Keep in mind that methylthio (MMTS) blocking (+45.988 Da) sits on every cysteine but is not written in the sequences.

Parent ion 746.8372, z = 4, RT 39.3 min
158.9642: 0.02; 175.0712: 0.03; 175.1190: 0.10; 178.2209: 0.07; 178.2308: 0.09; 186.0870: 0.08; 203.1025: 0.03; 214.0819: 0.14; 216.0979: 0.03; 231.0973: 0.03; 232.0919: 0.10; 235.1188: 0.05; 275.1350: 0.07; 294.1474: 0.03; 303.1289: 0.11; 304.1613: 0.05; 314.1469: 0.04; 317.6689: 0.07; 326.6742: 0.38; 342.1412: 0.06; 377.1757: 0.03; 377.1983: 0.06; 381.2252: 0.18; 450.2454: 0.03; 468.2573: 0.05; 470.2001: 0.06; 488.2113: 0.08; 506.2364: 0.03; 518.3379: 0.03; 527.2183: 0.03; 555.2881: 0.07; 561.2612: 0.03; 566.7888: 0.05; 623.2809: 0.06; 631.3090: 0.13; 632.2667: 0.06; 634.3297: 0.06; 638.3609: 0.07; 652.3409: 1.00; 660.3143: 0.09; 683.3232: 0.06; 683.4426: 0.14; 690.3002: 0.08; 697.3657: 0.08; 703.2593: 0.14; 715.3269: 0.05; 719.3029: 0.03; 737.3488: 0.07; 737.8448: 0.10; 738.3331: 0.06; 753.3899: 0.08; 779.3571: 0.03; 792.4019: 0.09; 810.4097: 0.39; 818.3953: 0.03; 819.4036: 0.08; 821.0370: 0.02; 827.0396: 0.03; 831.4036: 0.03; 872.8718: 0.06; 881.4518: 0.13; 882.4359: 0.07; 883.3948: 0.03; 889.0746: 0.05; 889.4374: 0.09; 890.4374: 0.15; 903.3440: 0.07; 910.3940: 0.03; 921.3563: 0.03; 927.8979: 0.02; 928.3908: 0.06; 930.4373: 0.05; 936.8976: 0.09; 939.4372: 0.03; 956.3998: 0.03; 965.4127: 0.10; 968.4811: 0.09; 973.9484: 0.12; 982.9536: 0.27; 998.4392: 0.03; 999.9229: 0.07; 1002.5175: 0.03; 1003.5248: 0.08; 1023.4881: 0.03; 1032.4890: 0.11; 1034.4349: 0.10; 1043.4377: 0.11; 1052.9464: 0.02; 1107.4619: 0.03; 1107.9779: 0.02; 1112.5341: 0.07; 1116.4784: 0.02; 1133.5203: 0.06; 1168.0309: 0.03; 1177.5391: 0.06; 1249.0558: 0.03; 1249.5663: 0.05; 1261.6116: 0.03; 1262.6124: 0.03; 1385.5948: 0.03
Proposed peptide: SSGAGQGSSN[Deamidated]SVSDTGAHGVQGSSAGTPSSPHK, 0.95
Calculated mass: 2983.3140 Da | Precursor error: +1.9 ppm | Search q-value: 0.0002 | Residues whose order the peaks leave open: G5-Q6, G7-S8, N10-S11, D14-T15, G16-V20, P31-K33
Peak annotations: 381.2252 is y3, 468.2573 is y4, 555.2881 is y5, 652.3409 is y6, 326.6742 is y6 2+, 753.3899 is y7, 377.1983 is y7 2+, 810.4097 is y8, 881.4518 is y9, 968.4811 is y10, 1112.5341 is y12, 831.4036 is y18 2+, 939.4372 is y20 2+, 982.9536 is y21 2+, 1032.4890 is y22 2+, 1133.5203 is y24 2+, 1249.0558 is y27 2+, 175.0712 is b2, 232.0919 is b3, 303.1289 is b4, 488.2113 is b6, 632.2667 is b8, 719.3029 is b9, 921.3563 is b11, 1107.4619 is b13, 872.8718 is b20 2+, 936.8976 is b21 2+, 965.4127 is b22 2+, 1116.4784 is b26 2+, 450.2454 is y4-H2O, 634.3297 is y6-H2O, 317.6689 is y6-H2O 2+, 792.4019 is y8-H2O, 930.4373 is y20-H2O 2+, 973.9484 is y21-H2O 2+, 1023.4881 is y22-H2O 2+, 1168.0309 is y25-H2O 2+, 214.0819 is b3-H2O, 342.1412 is b5-H2O, 470.2001 is b6-H2O, 527.2183 is b7-H2O, 903.3440 is b11-H2O, 927.8979 is b21-H2O 2+, 928.3908 is b21-NH3 2+, 956.3998 is b22-H2O 2+, 999.9229 is b23-H2O 2+, 1043.4377 is b24-H2O 2+, 275.1350 is a4, 186.0870 is internal GQ, 216.0979 is internal SGA, 235.1188 is internal PH, 314.1469 is internal GAGQ, 506.2364 is internal PSSPH, 1249.5663 is y27 2+ isotope

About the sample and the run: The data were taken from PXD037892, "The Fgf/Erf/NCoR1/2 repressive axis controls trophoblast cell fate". In terms of species, the sample is from Mus musculus. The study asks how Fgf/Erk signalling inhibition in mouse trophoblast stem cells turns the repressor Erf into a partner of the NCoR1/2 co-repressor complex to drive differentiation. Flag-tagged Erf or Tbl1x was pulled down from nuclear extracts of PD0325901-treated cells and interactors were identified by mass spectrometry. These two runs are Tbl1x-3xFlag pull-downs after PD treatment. Experimental condition: strain: TSGFP trophoblast stem cell line; material: trophoblast stem cells; genotype: Tbl1x-3xFlag overexpression; treatment: PD0325901; dose: 3 µM; extract: anti-FLAG co-immunoprecipitation of nuclear extract, on-bead digest; method: Orbitrap Fusion Lumos. The protease here was trypsin. These are HCD spectra.